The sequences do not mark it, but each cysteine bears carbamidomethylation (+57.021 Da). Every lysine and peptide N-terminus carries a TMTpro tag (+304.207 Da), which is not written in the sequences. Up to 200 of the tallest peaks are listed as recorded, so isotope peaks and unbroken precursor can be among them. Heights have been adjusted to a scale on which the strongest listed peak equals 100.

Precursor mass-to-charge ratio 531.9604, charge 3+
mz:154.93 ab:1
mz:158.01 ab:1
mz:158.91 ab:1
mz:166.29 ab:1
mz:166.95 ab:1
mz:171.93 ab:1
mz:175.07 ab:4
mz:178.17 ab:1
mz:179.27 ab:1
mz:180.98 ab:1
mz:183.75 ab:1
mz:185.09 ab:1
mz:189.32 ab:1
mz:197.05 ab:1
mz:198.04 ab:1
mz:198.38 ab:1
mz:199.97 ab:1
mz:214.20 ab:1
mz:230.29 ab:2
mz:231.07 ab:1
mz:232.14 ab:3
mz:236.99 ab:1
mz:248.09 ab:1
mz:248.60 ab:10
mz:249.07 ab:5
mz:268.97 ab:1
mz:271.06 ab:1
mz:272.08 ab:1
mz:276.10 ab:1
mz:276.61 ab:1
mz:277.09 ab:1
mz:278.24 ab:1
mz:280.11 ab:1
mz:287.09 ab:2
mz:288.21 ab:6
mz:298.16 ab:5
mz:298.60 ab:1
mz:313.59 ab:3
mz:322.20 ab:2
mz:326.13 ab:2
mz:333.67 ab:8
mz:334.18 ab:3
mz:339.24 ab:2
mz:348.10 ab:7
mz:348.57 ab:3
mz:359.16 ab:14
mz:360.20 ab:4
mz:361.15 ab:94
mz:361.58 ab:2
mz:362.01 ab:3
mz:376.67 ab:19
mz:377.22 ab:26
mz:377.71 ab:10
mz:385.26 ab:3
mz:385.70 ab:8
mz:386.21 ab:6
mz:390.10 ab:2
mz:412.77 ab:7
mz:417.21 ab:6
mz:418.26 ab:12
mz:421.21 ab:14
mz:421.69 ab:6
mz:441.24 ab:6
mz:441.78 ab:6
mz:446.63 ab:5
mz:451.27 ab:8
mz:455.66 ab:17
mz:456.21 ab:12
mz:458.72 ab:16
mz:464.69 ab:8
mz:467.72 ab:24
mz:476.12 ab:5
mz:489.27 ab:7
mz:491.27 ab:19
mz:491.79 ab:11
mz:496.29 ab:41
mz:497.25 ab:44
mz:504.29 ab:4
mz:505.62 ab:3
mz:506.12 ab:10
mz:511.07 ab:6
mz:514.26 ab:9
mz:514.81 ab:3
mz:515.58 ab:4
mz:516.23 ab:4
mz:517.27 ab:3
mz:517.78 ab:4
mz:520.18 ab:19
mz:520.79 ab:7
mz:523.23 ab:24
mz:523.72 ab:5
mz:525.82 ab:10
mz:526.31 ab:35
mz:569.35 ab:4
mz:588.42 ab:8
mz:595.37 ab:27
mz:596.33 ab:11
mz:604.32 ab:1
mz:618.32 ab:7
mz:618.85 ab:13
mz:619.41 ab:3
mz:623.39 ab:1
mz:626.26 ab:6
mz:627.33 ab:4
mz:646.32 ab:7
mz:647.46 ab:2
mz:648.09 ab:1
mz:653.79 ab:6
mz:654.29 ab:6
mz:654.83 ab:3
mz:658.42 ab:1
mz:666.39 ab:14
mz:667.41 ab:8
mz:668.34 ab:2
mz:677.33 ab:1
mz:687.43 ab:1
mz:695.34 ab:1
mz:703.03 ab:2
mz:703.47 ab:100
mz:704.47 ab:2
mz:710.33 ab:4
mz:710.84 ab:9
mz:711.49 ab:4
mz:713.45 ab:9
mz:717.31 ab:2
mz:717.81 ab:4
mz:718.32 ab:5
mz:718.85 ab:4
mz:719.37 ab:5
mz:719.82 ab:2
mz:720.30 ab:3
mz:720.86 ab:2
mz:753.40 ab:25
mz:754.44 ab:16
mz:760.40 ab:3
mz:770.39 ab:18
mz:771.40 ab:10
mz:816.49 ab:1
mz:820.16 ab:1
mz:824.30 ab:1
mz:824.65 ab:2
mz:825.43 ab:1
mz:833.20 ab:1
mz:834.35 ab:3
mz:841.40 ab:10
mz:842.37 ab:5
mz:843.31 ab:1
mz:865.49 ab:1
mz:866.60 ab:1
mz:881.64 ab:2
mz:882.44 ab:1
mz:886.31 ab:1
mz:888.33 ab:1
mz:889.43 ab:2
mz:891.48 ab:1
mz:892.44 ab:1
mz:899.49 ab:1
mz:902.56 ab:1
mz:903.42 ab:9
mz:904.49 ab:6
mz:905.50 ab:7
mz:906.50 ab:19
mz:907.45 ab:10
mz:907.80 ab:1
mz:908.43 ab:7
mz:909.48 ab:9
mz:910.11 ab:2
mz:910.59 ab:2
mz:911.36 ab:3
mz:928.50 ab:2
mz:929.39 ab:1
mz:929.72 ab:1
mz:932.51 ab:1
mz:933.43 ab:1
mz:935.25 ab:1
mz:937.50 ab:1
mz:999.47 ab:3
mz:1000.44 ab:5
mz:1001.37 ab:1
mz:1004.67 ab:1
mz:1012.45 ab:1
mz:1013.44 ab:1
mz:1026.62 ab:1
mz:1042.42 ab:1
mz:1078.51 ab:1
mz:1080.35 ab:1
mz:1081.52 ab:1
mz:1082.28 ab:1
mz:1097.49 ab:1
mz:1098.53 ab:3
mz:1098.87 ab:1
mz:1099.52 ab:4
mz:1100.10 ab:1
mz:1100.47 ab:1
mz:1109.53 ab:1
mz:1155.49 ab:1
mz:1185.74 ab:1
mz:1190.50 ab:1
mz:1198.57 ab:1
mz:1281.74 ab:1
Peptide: TYGSGASAVHALR
P(correct): 0.99
PTMs: only the fixed ones
Elemental formula: C63[13C]7H113N19[15N]2O21
Calculated monoisotopic mass: 1592.8595 Da
Error: -0.1 ppm
Explained intensity: 32%
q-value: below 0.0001
Explained peaks:
y1	175.07
y4^2	248.60
y2	288.21
y6^2	333.67
y3	359.16
y3 13C	360.20
y7^2	377.22
b6^2	421.21
y9^2	441.24
b7-18^2	455.66
b7^2	464.69
b8-18^2	491.27
y4	496.29
prec-18^3	526.31
b2	569.35
y5	595.37
y5 13C	596.33
b10^2	618.32
b3	626.26
b11^2	653.79
y6	666.39
y6 13C	667.41
b12^2	710.84
b4	713.45
y7	753.40
b5	770.39
b5 13C	771.40
b6	841.40
b6 13C	842.37
b7	928.50
b7 13C	929.39
b8	999.47
b9	1098.53

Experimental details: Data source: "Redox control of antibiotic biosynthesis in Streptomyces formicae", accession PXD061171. The specimen is from Streptomyces formicae. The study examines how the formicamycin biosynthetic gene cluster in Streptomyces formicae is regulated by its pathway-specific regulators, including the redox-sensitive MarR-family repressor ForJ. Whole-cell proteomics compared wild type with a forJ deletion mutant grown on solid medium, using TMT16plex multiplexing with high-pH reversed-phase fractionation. Sample details: material: whole-cell biomass; medium: SFM agar; time: 5 days growth. The protease used was trypsin. Mass spectrometer Orbitrap Eclipse, fragmentation CID. Expect fragment mass errors of up to 0.5 m/z.